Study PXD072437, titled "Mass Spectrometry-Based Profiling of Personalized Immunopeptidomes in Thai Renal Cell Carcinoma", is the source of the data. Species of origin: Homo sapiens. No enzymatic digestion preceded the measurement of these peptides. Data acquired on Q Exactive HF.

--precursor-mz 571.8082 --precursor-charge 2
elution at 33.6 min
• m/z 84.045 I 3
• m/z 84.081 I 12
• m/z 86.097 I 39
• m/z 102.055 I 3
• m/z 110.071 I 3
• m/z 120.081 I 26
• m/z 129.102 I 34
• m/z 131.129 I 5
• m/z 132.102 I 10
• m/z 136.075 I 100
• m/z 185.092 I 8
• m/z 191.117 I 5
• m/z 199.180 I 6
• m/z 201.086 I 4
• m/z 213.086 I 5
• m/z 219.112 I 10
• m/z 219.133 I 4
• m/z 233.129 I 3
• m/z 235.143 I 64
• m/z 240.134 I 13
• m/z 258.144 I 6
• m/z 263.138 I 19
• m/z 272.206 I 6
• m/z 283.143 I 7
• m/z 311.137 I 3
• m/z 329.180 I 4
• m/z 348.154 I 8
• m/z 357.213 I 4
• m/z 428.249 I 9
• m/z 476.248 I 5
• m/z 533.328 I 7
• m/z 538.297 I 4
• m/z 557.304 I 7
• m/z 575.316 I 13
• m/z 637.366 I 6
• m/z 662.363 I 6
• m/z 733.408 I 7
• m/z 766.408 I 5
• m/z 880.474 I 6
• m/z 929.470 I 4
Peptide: VYFAEKVSSL
Confidence: confident, 99%
Modified residues: none
Theoretical neutral mass: 1141.6019 Da
Error: -0.1 ppm
Bonds covered: 6 of 9
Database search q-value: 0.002
Protein match: Cysteine-rich protein 2 (CRIP2, P52943)
Peak labels:
ion	m/z
y1	132.102
y2	219.133
y5	533.328
y6	662.363
y7	733.408
y8	880.474
b2	263.138
a2	235.143
internal-FA-CO	191.117
internal-AE	201.086
internal-FA	219.112
internal-EK-H2O	240.134
internal-EK	258.144
internal-YF-CO	283.143
internal-YF	311.137
internal-AEK	329.180
internal-FAE	348.154
internal-EKV	357.213
internal-AEKV	428.249
internal-FAEK	476.248
Imm-E-H2O	84.045
Imm-K-NH3	84.081
Imm-L/I	86.097
Imm-E	102.055
Imm-F	120.081
Imm-Y	136.075